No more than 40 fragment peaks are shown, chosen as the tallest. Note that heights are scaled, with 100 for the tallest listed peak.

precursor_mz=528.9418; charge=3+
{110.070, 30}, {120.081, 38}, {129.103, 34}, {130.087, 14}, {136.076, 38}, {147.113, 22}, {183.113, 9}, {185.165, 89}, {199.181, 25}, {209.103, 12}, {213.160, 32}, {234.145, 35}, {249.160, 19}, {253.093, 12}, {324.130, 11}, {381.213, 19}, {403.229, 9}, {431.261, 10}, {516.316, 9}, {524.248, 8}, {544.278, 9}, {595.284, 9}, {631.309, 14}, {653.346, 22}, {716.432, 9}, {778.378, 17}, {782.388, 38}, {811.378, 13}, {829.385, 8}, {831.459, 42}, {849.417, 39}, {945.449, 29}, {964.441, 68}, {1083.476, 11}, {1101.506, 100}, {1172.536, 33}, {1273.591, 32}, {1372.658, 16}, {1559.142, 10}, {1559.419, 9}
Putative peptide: VLVTAHDAFSYFSK
Probability correct: 0.99
Other contenders: none in contention
Modifications: none
Monoisotopic mass: 1583.7984 Da
Mass error: +3.3 ppm
Bond coverage: 12 of 13
Explained peaks:
{110.070, 30} <H immonium>, {120.081, 38} <F immonium>, {129.103, 34} <y1-18>, {130.087, 14} <y1-17>, {136.076, 38} <Y immonium>, {147.113, 22} <y1>, {183.113, 9} <?>, {185.165, 89} <a2>, {199.181, 25} <?>, {209.103, 12} <internal AH>, {213.160, 32} <b2>, {234.145, 35} <y2>, {249.160, 19} <?>, {253.093, 12} <internal HD>, {324.130, 11} <internal AHD>, {381.213, 19} <y3>, {403.229, 9} <?>, {431.261, 10} <?>, {516.316, 9} <?>, {524.248, 8} <?>, {544.278, 9} <y4>, {595.284, 9} <?>, {631.309, 14} <y5>, {653.346, 22} <?>, {716.432, 9} <?>, {778.378, 17} <y6>, {782.388, 38} <?>, {811.378, 13} <?>, {829.385, 8} <?>, {831.459, 42} <?>, {849.417, 39} <y7>, {945.449, 29} <?>, {964.441, 68} <y8>, {1083.476, 11} <?>, {1101.506, 100} <y9>, {1172.536, 33} <y10>, {1273.591, 32} <y11>, {1372.658, 16} <y12>, {1559.142, 10} <?>, {1559.419, 9} <?>
Looks chimeric with: LLDSILNAAK [z=2] - y4 403.23, y5 516.32, y7 716.43, y8 831.46

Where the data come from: Conditions of this sample: organism: Treponema phagedenis; material: cell pellet. Proteolytic enzyme: trypsin. Analysis was carried out on Q Exactive.